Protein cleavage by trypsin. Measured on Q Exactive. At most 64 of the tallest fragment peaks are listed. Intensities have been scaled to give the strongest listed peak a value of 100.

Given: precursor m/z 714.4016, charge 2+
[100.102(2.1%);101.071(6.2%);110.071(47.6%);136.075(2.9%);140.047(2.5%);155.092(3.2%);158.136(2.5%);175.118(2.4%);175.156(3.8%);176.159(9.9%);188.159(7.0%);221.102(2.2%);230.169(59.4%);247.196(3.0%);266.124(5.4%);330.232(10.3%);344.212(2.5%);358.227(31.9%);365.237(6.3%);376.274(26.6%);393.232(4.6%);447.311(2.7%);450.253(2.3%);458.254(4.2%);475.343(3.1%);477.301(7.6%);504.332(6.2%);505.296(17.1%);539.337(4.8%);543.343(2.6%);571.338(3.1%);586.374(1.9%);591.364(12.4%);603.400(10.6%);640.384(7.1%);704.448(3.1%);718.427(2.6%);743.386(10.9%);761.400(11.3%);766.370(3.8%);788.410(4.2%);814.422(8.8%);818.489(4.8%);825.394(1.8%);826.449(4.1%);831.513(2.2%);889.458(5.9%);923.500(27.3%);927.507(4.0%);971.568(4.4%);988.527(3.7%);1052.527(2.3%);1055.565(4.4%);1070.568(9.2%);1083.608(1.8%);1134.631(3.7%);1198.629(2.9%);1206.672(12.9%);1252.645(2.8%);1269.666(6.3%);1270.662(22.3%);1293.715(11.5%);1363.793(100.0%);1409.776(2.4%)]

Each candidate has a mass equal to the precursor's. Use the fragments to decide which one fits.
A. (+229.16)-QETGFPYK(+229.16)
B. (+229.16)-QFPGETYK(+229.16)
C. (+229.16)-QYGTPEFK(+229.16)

The answer is B, (+229.16)-QFPGETYK(+229.16). How many b and y ions does each candidate match? 6 for A, 11 for B and 4 for C.

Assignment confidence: 0.99
Annotated peaks: 101.071 -> imm Q, 136.075 -> imm Y, 230.169 -> tag ion, 330.232 -> a1, 358.227 -> b1, 376.274 -> y1, 477.301 -> a2, 505.296 -> b2, 539.337 -> y2, 640.384 -> y3, 788.410 -> b5, 826.449 -> y5, 889.458 -> b6, 923.500 -> y6, 1052.527 -> b7, 1070.568 -> y7